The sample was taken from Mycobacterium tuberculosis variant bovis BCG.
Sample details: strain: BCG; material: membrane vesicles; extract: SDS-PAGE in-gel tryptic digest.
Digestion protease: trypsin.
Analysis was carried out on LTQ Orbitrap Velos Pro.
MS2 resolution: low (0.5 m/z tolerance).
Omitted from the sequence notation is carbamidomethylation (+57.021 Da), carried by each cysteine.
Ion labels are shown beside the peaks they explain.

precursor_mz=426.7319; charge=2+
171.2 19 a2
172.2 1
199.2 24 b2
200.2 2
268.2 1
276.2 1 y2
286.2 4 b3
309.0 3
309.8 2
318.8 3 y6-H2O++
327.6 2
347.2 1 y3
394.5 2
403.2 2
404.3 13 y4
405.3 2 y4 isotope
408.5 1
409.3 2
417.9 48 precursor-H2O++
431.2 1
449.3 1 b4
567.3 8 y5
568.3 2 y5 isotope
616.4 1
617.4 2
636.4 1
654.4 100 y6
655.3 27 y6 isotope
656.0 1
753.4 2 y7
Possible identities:
1. VVSYGATR [secure]
Mods: none
Matched intensity: 91%